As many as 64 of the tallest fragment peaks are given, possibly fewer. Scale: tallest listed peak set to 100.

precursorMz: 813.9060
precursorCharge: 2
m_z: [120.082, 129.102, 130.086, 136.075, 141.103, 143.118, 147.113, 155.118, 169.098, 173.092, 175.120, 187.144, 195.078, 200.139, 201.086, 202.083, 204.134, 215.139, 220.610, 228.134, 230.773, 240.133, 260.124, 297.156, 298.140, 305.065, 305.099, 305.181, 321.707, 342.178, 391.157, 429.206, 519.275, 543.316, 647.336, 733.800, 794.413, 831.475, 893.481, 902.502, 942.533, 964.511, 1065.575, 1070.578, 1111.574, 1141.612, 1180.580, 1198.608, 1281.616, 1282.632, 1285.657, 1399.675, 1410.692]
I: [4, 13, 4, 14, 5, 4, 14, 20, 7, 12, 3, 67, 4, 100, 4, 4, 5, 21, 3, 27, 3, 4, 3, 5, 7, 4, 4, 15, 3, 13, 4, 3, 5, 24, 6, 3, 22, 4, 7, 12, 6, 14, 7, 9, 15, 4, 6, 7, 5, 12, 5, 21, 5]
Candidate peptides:
1) [Carbamidomethyl]-GINSSFAVFQDVTGK - 65%
Peaks accounted for: {"immonium F": 120.082, "y1-H2O": 129.102, "y1-NH3": 130.086, "y1": 147.113, "a2": 200.139, "internal NS": 202.083, "y2": 204.134, "b2": 228.134, "y3": 305.181, "b3": 342.178, "b4": 429.206, "y5": 519.275, "y6": 647.336, "y7": 794.413, "y8": 893.481, "y9": 964.511, "y10": 1111.574, "y11": 1198.608, "y12": 1285.657, "y13": 1399.675}

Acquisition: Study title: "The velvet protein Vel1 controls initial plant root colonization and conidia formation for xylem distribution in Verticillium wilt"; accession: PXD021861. Species sampled: Verticillium dahliae JR2. Experimental condition: strain: JR2; material: mycelium; medium: potato dextrose medium; time: 72 h growth; extract: GFP-Trap affinity pull-down. Protein digestion was performed with trypsin. MS instrument: Q Exactive HF. Peaks come from MaxQuant's processed lists, in which most multiply charged fragments are given as 1+.